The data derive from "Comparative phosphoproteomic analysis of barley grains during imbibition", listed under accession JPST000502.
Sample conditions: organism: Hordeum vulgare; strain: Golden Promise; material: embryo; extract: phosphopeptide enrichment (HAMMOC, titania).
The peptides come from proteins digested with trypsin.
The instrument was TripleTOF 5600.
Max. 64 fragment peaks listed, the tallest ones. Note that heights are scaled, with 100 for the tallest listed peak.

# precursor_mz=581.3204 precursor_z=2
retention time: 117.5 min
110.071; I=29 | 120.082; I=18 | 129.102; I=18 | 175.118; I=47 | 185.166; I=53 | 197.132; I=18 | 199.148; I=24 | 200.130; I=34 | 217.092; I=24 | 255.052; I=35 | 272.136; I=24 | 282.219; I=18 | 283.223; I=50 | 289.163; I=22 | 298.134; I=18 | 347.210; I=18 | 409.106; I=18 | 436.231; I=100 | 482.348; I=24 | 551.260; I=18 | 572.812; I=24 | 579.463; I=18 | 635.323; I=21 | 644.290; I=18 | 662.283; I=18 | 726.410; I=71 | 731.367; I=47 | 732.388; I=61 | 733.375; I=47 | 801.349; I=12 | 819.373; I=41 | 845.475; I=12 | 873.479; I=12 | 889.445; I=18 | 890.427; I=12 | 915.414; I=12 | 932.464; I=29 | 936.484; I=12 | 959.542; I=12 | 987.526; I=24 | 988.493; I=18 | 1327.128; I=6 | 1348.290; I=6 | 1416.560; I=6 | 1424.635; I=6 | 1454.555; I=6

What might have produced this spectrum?
IVIREDFNR
Match confidence: very strong, 99%

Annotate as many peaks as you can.
120.082 imm F
175.118 y1
185.166 a2
272.136 y2-NH3
289.163 y2
436.231 y3
482.348 b4
551.260 y4
572.812 precursor-NH3(2+)
662.283 y5-H2O
726.410 b6
819.373 y6-NH3
873.479 b7
932.464 y7-NH3
987.526 b8

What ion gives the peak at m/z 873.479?
You are looking at b7 at m/z 873.479, which corresponds to the first 7 residues (IVIREDF), charge 1+.

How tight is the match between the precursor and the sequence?
By calculation the m/z is 581.3224, which means an error of -3.4 ppm.

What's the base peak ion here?
The ion y3 accounts for m/z 436.231: the last 3 residues (FNR), charge 1+.

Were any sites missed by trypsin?
The sequence shows 1: after R4.